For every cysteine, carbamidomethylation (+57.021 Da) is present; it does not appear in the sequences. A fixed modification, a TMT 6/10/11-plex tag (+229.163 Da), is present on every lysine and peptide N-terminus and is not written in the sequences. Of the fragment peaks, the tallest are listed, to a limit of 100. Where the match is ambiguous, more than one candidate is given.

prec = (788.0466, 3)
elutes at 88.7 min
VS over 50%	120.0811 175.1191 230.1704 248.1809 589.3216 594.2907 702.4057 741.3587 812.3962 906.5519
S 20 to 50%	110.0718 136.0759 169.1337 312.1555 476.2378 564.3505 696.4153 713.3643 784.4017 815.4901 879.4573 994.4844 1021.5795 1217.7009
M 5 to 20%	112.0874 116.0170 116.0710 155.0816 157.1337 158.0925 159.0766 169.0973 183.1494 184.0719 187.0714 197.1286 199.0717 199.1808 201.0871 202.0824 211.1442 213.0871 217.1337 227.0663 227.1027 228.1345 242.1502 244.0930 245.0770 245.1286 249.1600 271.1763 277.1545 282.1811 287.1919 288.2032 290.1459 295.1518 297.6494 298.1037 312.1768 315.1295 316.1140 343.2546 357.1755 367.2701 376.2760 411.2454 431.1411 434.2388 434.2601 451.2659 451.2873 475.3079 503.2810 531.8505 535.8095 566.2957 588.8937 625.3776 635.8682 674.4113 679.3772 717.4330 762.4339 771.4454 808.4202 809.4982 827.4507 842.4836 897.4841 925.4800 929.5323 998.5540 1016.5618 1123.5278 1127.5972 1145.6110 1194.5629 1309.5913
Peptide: GFCFAIQDAEDAEDIYIR
Confidence: confident
Mods: only the fixed ones
Theoretical neutral mass: 2361.1150 Da
Precursor mass error: +1.3 ppm
Cleavages seen: 17 of 17
Neutral mass: 2361.118 Da
Peaks accounted for: 112.0874 = imm(R-NH3) | 120.0811 = imm(F) | 136.0759 = imm(Y) | 158.0925 = y1-NH3+ | 175.1191 = y1+ | 230.1704 = whole tag | 271.1763 = y2-NH3+ | 287.1919 = b1+ | 288.2032 = y2+ | 298.1037 = internal-DAE-H2O | 315.1295 = internal-QDA | 316.1140 = internal-DAE | 357.1755 = internal-IQD | 431.1411 = internal-DAED | 434.2388 = y3-NH3+ | 434.2601 = b2+ | 451.2659 = y3+ | 564.3505 = y4+ | 566.2957 = a3+ | 594.2907 = b3+ | 679.3772 = y5+ | 713.3643 = a4+ | 741.3587 = b4+ | 784.4017 = a5+ | 808.4202 = y6+ | 812.3962 = b5+ | 879.4573 = y7+ | 897.4841 = a6+ | 925.4800 = b6+ | 994.4844 = y8+ | 1123.5278 = y9+ | 1194.5629 = y10+ | 1309.5913 = y11+
Probable co-eluting peptide: MDILINSEPVDPLATIVHR (3+), giving 312.1768 = y2+ | 411.2454 = y3+ | 476.2378 = b2+ | 589.3216 = b3+ | 625.3776 = y5+ | 696.4153 = y6+ | 702.4057 = b4+ | 809.4982 = y7+ | 815.4901 = b5+ | 906.5519 = y8+ | 929.5323 = b6+ | 1016.5618 = b7+ | 1021.5795 = y9+ | 1145.6110 = b8+ | 1217.7009 = y11+

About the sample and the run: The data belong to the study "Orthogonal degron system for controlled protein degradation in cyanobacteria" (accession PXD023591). Species sampled: Synechococcus elongatus PCC 7942 = FACHB-805. Sample conditions: strain: PCC 7942; method: TMT labelling, nanoLC-MS/MS Q Exactive HF-X, HCD DDA; mixed conditions: uninduced, 2 h induced, 4 h induced degron system (3 replicates each). Digestion: trypsin.